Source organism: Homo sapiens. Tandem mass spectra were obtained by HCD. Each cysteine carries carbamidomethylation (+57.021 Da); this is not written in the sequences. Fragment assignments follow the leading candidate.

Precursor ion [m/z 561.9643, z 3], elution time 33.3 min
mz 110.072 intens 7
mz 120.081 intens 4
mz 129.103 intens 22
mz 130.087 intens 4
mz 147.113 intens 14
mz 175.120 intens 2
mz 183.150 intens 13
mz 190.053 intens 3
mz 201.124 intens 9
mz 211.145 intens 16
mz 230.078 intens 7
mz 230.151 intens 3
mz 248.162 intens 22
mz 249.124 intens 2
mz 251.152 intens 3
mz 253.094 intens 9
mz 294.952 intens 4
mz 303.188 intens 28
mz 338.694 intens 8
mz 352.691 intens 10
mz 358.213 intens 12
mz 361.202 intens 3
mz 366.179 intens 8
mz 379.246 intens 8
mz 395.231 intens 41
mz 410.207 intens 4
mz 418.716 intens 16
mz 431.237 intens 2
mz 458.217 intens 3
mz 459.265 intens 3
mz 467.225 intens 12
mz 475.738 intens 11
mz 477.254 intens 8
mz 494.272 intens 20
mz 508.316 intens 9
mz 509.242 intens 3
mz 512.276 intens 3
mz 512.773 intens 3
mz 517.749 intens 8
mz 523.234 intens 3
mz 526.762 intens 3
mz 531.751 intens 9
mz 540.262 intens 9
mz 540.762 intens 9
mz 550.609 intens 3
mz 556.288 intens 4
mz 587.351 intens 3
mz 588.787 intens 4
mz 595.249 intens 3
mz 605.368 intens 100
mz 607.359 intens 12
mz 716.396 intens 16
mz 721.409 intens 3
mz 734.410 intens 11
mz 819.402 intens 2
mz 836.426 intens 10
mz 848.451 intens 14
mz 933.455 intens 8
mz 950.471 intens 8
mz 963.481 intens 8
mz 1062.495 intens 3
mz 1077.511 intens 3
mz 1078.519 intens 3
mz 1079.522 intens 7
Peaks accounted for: 147.113: y1, 248.162: y2, 395.231: y3, 508.316: y4, 605.368: y5, 303.188: y5++, 734.410: y6, 848.451: y7, 963.481: y8, 1077.511: y9, 379.246: b3, 494.272: b4, 607.359: b5, 721.409: b6, 361.202: b6++, 836.426: b7, 418.716: b7++, 950.471: b8, 475.738: b8++, 1079.522: b9, 540.262: b9++, 588.787: b10++, 129.103: y1-H2O, 130.087: y1-NH3, 230.151: y2-H2O, 587.351: y5-H2O, 716.396: y6-H2O, 477.254: b4-NH3, 352.691: b6-NH3++, 819.402: b7-NH3, 410.207: b7-NH3++, 933.455: b8-NH3, 467.225: b8-NH3++, 1062.495: b9-NH3, 531.751: b9-NH3++, 556.288: precursor-NH3+++, 183.150: int(PI-CO), 211.145: int(PI), 230.078: int(ND), 249.124: int(FT), 251.152: int(IH), 253.094: int(HD), 358.213: int(PIF), 366.179: int(IHD), 459.265: int(PIFT), 110.072: immonium H, 120.081: immonium F, 540.762: b9++ 13C, 1078.519: y9 13C
Best candidate: KIHDINDNEPIFTK
Conf.: confident
PTMs: none; Matched intensity: 90%; From protein: Cadherin-6 (CDH6, P55285); Protein's organism: Homo sapiens; Neutral mass: 1682.871 Da; Residues whose order the peaks leave open: K1-H3